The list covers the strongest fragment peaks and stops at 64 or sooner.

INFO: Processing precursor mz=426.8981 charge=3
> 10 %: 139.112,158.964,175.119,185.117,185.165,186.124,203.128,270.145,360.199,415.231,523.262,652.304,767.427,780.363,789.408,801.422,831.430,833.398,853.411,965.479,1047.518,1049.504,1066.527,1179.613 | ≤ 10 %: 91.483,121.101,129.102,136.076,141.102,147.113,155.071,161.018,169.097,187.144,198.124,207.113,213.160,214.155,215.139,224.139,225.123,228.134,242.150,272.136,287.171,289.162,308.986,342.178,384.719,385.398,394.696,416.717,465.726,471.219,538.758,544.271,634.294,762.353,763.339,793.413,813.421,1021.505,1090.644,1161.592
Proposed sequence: VLEAYTRDVGR - 80%
Peak annotations: 136.076 imm Y | 175.119 y1 | 185.165 a2 | 213.160 b2 | 544.271 b10-NH3 2+ | 1049.504 y9-NH3 | 1066.527 y9 | 1161.592 y10-H2O | 1179.613 y10

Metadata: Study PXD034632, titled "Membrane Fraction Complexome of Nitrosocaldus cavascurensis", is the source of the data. The sample under study is from Candidatus Nitrosocaldus cavascurensis. Sample details: material: cell membrane fraction; medium: freshwater medium with 1 mM ammonium chloride and 1 mM pyruvate; setting: bioreactor batch culture at 68 °C, pH 7.0; extract: n-dodecyl-beta-D-maltoside solubilized membrane proteins, blue-native PAGE gel bands. Proteins were cut into peptides with trypsin. Measurements were performed with Q Exactive HF as the instrument. Fragment m/z values are singly charged equivalents where a charge could be assigned, and as recorded otherwise.